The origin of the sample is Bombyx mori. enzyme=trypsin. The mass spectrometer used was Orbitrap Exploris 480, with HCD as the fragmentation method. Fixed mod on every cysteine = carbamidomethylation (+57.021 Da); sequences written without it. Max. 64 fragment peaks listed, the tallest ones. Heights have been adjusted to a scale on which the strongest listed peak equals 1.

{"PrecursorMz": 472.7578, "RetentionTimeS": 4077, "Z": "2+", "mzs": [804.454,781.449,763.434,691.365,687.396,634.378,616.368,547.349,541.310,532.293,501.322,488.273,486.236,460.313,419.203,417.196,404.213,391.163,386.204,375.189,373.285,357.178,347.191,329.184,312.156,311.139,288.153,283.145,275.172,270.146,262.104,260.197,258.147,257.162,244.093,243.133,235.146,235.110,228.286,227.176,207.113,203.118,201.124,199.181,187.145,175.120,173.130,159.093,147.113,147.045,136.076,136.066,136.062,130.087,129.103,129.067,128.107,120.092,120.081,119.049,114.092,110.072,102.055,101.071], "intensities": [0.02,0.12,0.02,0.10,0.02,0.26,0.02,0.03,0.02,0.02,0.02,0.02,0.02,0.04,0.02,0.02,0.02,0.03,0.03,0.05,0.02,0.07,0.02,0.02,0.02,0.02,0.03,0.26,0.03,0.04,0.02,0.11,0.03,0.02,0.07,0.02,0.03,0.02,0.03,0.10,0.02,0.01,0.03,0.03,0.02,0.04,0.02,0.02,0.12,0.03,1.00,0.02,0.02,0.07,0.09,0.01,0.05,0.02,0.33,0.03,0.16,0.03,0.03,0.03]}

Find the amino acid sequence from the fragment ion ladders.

Neutral precursor mass: 943.501 Da, from m/z 472.7578 at charge 2+.

y ions, from the C-terminus, starting at water plus a proton (19.018):
y1 147.113: +128.095 = K
y2 260.197: +113.084 = L/I
y3 373.285: +113.088 = L/I
y4 460.313: +87.028 = S
y5 547.349: +87.036 = S
y6 634.378: +87.029 = S
y7 781.449: +147.071 = F
Going from the last y ion to the whole peptide (MH+): 163.06 = Y

The matching sequence is YFSSSLLK, which has a calculated mass of 943.501 Da. The steps do not tell L from I, so the letters chosen there are not shown by the ladders.

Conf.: secure, 99%
Fragment annotation: 147.113 y1, 260.197 y2, 373.285 y3, 460.313 y4, 547.349 y5, 634.378 y6, 781.449 y7, 311.139 b2, 129.103 y1-H2O, 130.087 y1-NH3, 616.368 y6-H2O, 763.434 y7-H2O, 283.145 a2, 173.130 internal SL-CO, 199.181 internal LL-CO, 201.124 internal SL, 207.113 internal FS-CO, 227.176 internal LL, 235.110 internal FS, 244.093 internal SSS-H2O, 262.104 internal SSS, 270.146 internal SSL-H2O, 288.153 internal SSL, 375.189 internal SSSL, 120.081 Imm-F, 136.076 Imm-Y